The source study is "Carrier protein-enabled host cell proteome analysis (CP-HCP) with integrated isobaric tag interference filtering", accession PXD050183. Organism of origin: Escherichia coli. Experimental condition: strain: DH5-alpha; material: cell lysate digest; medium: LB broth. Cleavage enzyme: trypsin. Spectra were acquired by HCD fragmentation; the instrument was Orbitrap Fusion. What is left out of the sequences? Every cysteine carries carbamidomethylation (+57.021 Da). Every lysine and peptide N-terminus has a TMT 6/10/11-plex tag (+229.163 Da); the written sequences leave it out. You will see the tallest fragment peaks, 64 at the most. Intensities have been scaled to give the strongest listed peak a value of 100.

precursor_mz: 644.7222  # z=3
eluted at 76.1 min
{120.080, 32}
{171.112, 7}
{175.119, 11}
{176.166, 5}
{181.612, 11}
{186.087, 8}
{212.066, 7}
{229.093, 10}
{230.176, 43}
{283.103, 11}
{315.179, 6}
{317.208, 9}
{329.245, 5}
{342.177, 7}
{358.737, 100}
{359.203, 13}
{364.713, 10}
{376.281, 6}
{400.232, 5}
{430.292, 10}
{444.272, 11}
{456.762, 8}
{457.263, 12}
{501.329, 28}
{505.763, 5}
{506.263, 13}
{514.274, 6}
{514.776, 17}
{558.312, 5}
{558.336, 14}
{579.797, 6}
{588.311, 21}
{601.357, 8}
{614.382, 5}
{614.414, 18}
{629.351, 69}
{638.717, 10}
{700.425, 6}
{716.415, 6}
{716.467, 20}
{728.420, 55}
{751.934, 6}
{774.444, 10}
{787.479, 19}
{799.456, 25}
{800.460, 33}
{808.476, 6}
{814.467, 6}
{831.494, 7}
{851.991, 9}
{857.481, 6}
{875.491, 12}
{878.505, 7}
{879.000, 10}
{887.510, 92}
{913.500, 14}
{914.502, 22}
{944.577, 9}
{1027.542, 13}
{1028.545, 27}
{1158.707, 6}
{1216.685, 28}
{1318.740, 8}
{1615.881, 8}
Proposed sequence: SLAICTLLDKPSR (99%)
Chemical formula: C79[13C]8H152N20[15N]2O24S; Error: +8.7 ppm; Cleavages seen: 11 of 12; Protein match: Hypoxanthine phosphoribosyltransferase (hpt, P0A9M2); Position in protein: 122-134; Measured neutral mass: 1931.145 Da; Order not shown by the fragments: P11-S12
Fragment matches: 358.737: y4++, 1216.685: b9+, 501.329: b3+, 716.467: y4+, 787.479: b10++, 614.414: b4+, 359.203: y3+, 875.491: b6+, 175.119: y1+, 774.444: b5+, 430.292: b2+, 638.717: parent-H2O+++, 317.208: b1+, 944.577: y6+, 1318.740: y9+, 831.494: y5+, 342.177: y3-NH3+, 751.934: y11++, 857.481: b6-H2O+, 1158.707: y8+, 808.476: y12++, 814.467: y5-NH3+, 716.415: y10++